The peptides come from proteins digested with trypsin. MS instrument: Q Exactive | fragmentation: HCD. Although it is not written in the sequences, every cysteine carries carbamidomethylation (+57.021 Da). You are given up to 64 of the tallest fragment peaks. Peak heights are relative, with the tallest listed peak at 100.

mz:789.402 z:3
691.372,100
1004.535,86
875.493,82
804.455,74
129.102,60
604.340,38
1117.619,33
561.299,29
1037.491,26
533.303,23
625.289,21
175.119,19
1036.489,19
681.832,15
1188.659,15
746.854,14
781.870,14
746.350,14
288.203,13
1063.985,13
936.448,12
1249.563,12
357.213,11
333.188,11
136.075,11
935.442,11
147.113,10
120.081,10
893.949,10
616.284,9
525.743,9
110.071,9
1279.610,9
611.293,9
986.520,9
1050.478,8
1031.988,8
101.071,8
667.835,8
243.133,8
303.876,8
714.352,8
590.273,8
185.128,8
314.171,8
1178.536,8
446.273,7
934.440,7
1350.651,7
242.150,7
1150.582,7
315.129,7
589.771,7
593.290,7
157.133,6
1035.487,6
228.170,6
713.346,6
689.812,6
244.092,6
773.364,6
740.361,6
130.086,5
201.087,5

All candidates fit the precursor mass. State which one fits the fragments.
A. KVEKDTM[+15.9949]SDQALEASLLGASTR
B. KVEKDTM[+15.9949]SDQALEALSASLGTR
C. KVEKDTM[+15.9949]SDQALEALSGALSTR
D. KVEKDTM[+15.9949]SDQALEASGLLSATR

Final answer: B, KVEKDTM[+15.9949]SDQALEALSASLGTR.

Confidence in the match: very strong, 99%
Assigned peaks:
imm Q	101.07
int(AL-CO)	157.13
y1	175.12
int(AL)	185.13
int(EA)	201.09
b2	228.17
int(LE)	243.13
int(DQ)	244.09
int(ALE)	314.17
int(DQA)	315.13
y3	333.19
b3	357.21
y4	446.27
b9^2	525.74
y5	533.30
b10^2	589.77
b10^2+i	590.27
y6	604.34
b11-H2O^2	616.28
b11^2	625.29
b12^2	681.83
y7	691.37
b13^2	746.35
b13^2+i	746.85
b14-NH3^2	773.36
b14^2	781.87
y8	804.46
y9	875.49
b8	935.44
b8+i	936.45
y10-H2O	986.52
y10	1004.54
b9	1050.48
y11	1117.62
b10	1178.54
y12	1188.66
b11	1249.56